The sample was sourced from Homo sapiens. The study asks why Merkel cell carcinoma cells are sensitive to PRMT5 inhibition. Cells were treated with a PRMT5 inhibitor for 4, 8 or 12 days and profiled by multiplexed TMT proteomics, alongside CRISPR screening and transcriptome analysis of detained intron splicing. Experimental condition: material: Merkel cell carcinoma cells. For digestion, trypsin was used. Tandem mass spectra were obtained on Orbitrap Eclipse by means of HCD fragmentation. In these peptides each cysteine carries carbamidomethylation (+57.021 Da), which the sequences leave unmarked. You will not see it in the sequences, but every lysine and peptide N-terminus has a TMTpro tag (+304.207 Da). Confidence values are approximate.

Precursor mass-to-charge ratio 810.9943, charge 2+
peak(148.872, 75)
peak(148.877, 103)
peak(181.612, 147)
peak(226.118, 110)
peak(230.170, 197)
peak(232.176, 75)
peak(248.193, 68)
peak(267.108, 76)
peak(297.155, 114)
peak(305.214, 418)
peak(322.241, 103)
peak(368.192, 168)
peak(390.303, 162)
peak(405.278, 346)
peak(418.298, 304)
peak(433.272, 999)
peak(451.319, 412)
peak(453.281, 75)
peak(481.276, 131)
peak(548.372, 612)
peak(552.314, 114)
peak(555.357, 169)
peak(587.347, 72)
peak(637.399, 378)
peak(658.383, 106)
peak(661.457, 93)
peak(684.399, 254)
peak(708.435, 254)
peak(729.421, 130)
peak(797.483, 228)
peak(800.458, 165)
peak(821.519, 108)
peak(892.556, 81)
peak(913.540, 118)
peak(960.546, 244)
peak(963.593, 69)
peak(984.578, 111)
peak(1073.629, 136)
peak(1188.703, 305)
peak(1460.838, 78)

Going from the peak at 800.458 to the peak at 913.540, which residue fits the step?
The difference is 113.082, which corresponds to leucine or isoleucine (L/I), residue mass 113.084.

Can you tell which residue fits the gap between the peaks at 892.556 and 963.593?
For a gap of 71.037, the match is alanine (A), with residue mass 71.037.

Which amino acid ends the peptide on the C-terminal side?
Residue: lysine (K).

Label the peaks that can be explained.
451.319 y1 +K, 637.399 y2 +W, 708.435 y3 +A, 821.519 y4 +L, 892.556 y5 +A, 963.593 y6 +A, 1188.703 y9 +PGA, 433.272 b1 +Q, 587.347 b3 +PG, 658.383 b4 +A, 729.421 b5 +A, 800.458 b6 +A, 913.540 b7 +L, 984.578 b8 +A, 405.278 a1, 226.118 internal PGA, 297.155 internal PGAA, 368.192 internal PGAAA, 481.276 internal PGAAAL, 305.214 tag ion

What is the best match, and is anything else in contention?
QPGAAALAWK
Posterior probability: 90%

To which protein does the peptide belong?
Trimeric intracellular cation channel type B (TMEM38B, Q9NVV0), residues 36 to 45.